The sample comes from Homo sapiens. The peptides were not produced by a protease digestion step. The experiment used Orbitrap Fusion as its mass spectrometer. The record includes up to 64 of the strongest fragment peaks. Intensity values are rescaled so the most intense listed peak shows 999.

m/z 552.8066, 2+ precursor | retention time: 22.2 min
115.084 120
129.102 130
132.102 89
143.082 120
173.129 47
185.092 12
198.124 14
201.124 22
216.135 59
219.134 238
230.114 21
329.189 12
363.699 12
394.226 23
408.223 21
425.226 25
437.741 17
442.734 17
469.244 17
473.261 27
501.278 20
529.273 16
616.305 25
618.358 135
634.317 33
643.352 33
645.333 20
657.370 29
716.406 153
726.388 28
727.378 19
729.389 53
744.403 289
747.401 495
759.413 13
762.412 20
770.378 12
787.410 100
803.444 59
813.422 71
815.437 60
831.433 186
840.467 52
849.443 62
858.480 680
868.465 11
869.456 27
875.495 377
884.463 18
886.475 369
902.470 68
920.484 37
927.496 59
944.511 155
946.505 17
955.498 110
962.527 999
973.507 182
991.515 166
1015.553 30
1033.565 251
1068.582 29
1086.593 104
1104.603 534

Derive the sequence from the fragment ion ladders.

The precursor sits at m/z 552.8066 with charge 2+, so the neutral mass is 1103.599 Da.

y ions read from the C-terminal end; the starting point is water plus a proton (19.018):
y1 132.102: +113.084 = L/I
y2 219.134: +87.032 = S
y ion 618.358: +399.224 = residues not identified by this step
y ion 747.401: +129.043 = E
y ion 875.495: +128.094 = K
y ion 962.527: +87.032 = S
y ion 1033.565: +71.038 = A
Spacing between the final y ion and MH+: 71.04 = A

The b series is read from the N-terminus and starts from a proton (1.007):
b2 143.082: +142.075 = a mass that would fit A + A
b3 230.114: +87.032 = S
b ion 643.352: +413.238 = residues not identified by this step
b ion 787.410: +144.058 = a gap that fits G + S (order open)
b ion 886.475: +99.065 = V
b ion 973.507: +87.032 = S
MH+ - H2O - last b ion: 113.09 = L/I

Across the two ladders, b 643.352 to the complement of y 618.358: 156.10 = R

These steps get as far as AASKER<144.058>VSL, leaving the gaps open. Each L may be isoleucine.

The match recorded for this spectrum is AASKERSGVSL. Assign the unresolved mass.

Gap 144.058 -> SG (144.053)
Peptide mass: 1103.593 Da (calculated).

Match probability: 99%
Peak assignments:
mz,ion
132.102,y1
219.134,y2
618.358,y6
747.401,y7
875.495,y8
962.527,y9
1033.565,y10
143.082,b2
230.114,b3
643.352,b6
787.410,b8
886.475,b9
973.507,b10
201.124,y2-H2O
729.389,y7-H2O
944.511,y9-H2O
1015.553,y10-H2O
469.244,b5-H2O
770.378,b8-NH3
868.465,b9-H2O
869.456,b9-NH3
955.498,b10-H2O
759.413,a8
858.480,a9
1104.603,parent
198.124,internal-SK-H2O
216.135,internal-SK
501.278,internal-SKER